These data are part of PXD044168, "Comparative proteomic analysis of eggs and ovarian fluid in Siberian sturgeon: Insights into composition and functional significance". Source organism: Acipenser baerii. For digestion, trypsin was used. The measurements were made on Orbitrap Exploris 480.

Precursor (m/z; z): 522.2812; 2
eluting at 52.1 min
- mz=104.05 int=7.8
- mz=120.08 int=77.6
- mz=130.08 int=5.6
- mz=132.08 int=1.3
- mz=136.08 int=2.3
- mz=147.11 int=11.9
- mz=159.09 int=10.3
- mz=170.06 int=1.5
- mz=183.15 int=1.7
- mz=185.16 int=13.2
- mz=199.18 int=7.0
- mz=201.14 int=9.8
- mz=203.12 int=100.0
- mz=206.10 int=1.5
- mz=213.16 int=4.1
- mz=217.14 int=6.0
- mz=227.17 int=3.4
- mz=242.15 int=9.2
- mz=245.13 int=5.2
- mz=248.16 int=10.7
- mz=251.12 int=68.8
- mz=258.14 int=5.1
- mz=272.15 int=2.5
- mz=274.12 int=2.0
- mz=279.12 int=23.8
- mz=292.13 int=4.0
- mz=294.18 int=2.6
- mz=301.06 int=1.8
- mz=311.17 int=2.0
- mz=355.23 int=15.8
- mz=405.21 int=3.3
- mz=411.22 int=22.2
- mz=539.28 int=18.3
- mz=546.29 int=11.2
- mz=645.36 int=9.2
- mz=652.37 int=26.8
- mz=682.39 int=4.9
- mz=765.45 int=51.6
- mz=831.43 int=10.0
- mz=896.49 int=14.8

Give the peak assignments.
ion	m/z
y1	147.11
y2	248.16
y3	411.22
y4	539.28
y5	652.37
y6	765.45
y7	896.49
b2	279.12
a2	251.12
int. LI-28	199.18
int. ML-28	217.14
int. LI	227.17
int. IQ	242.15
int. ML	245.13
int. QY	292.13
int. LIQ	355.23
int. IQY	405.21
imm(M)	104.05
imm(F)	120.08
imm(Y)	136.08

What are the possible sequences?
FMLIQYTK
Match probability: 99%

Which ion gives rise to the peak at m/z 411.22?
m/z 411.22 is assigned as y3, that is, the last 3 residues (YTK), charge 1+.

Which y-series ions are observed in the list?
y1, y2, y3, y4, y5, y6 and y7.

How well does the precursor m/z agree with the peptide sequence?
Taking 522.2833 as the calculated m/z, the error equals -4.1 ppm.

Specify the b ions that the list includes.
b2.